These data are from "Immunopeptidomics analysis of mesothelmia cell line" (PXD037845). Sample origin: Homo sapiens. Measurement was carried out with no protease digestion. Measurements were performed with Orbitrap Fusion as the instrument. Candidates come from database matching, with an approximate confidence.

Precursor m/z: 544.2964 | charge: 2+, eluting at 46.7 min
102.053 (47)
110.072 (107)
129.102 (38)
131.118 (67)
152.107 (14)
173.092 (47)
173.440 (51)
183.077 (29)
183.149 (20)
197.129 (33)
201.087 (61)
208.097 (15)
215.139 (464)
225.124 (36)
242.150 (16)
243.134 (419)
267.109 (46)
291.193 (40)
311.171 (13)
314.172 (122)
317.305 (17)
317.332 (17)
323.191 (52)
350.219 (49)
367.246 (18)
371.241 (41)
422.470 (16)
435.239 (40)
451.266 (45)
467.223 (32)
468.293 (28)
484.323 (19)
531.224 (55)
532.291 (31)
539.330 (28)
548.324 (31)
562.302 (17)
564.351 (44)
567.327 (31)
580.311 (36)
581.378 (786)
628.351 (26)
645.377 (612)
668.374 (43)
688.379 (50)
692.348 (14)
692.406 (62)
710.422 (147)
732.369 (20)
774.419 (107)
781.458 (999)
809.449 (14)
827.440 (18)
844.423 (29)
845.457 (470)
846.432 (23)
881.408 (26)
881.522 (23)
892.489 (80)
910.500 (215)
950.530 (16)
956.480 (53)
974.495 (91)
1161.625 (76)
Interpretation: LEAEPIRM[Oxidation]L, 99%
Modified residues: oxidation on M8; Monoisotopic mass: 1086.5743 Da; Precursor error: +3.6 ppm; From protein: Meiotic recombination protein REC8 homolog (REC8, O95072); Precursor neutral mass: 1086.578 Da; Residues whose order the peaks leave open: none
Matched peaks:
102.053 (47) "?"
110.072 (107) "?"
129.102 (38) "?"
131.118 (67) "?"
152.107 (14) "?"
173.092 (47) "int. EA-CO"
173.440 (51) "?"
183.077 (29) "int. EA-H2O"
183.149 (20) "?"
197.129 (33) "?"
201.087 (61) "int. EA"
208.097 (15) "?"
215.139 (464) "a2"
225.124 (36) "b2-H2O"
242.150 (16) "?"
243.134 (419) "b2"
267.109 (46) "?"
291.193 (40) "y5-CH4SO^2"
311.171 (13) "?"
314.172 (122) "b3"
317.305 (17) "?"
317.332 (17) "?"
323.191 (52) "y5^2"
350.219 (49) "?"
367.246 (18) "int. PIR"
371.241 (41) "y3-CH4SO"
422.470 (16) "?"
435.239 (40) "y3"
451.266 (45) "?"
467.223 (32) "?"
468.293 (28) "?"
484.323 (19) "y4-CH4SO"
531.224 (55) "?"
532.291 (31) "?"
539.330 (28) "?"
548.324 (31) "y4"
562.302 (17) "?"
564.351 (44) "?"
567.327 (31) "?"
580.311 (36) "?"
581.378 (786) "y5-CH4SO"
628.351 (26) "y5-NH3"
645.377 (612) "y5"
668.374 (43) "?"
688.379 (50) "?"
692.348 (14) "?"
692.406 (62) "?"
710.422 (147) "y6-CH4SO"
732.369 (20) "?"
774.419 (107) "y6"
781.458 (999) "a7"
809.449 (14) "b7"
827.440 (18) "y7-H2O"
844.423 (29) "?"
845.457 (470) "y7"
846.432 (23) "?"
881.408 (26) "?"
881.522 (23) "?"
892.489 (80) "b8-CH4SO"
910.500 (215) "y8-CH4SO"
950.530 (16) "?"
956.480 (53) "b8"
974.495 (91) "y8"
1161.625 (76) "?"